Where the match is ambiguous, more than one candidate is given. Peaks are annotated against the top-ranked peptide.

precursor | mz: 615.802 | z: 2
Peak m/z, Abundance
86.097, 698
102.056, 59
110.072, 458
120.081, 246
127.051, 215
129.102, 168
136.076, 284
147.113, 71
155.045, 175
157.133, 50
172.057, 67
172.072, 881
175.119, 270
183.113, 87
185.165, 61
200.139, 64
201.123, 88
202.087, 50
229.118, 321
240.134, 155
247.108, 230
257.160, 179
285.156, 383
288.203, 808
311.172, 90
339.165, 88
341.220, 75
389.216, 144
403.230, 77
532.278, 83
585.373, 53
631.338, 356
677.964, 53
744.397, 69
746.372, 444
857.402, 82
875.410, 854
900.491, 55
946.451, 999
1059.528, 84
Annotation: 946.451: y8, 172.072: b2, 875.410: y7, 288.203: y2, 86.097: imm L/I, 746.372: y6, 285.156: b3, 631.338: y5, 229.118: int(VE), 175.119: y1, 257.160: a3, 155.045: b2-NH3, 201.123: int(VE-CO), 339.165: b4-NH3, 1059.528: y9, 532.278: y4, 857.402: y7-H2O, 403.230: y3, 102.056: imm E
Interpretation: GNLAEDVEDLR (0.99)
Formula: C50H83N15O21
Theoretical neutral mass: 1229.5888 Da
Intensity explained: 72%
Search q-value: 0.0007
Residues the ladder does not order: G1-N2

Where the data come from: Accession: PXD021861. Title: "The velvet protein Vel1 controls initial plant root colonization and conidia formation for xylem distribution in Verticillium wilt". Organism(s): Verticillium dahliae JR2. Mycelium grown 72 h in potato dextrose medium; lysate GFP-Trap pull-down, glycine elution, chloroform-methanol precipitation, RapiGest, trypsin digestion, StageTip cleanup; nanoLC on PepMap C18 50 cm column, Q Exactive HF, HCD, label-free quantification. Experimental condition: strain: JR2; material: mycelium; medium: potato dextrose medium; time: 72 h growth; extract: GFP-Trap affinity pull-down. Protein cleavage by trypsin. Instrument: Q Exactive HF. Processing: isotope clusters collapsed and converted to charge 1; other peaks left as measured.